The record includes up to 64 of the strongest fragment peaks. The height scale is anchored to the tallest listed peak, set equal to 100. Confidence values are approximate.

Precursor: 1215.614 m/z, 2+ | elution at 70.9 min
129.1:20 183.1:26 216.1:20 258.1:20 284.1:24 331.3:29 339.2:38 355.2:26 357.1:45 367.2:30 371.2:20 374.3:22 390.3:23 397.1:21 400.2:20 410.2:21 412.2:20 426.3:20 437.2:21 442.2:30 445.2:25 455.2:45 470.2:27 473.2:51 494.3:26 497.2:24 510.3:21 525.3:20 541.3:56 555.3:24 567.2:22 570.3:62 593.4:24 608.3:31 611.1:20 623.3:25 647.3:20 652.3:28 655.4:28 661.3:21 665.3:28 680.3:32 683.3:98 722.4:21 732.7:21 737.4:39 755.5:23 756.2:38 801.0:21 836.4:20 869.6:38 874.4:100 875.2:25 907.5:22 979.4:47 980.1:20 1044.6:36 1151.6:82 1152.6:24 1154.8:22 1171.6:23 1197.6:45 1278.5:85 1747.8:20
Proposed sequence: GASAGEPIPMAGIPHHAVENYLAK, confident, 99%
Mods: none; Theoretical neutral mass: 2429.2162 Da; Explained intensity: 45%; Backbone bonds with an ion: 13 of 23; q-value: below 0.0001; Observed mass: 2429.213 Da; Order not shown by the fragments: G1-A2, A4-E6, P9-I13, P14-H15, L22-K24
Annotated peaks: 331.3 y3, 494.3 y4, 608.3 y5, 737.4 y6, 836.4 y7, 907.5 y8, 1044.6 y9, 1278.5 y11, 874.4 y16^2, 979.4 y18^2, 1151.6 y22^2, 216.1 b3, 473.2 b6, 570.3 b7, 683.3 b8, 1152.6 b13, 455.2 b6-18, 665.3 b8-18, 445.2 a6, 655.4 a8, 129.1 b2 or y1-18

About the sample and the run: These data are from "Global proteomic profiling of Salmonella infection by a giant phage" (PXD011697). The sample: organism: Salmonella enterica serovar Typhimurium; material: cells; medium: M9CA medium with glucose. The proteins underwent trypsin digestion. Note that the instrument was Orbitrap Fusion Lumos. Fragment tolerance: 0.5 m/z.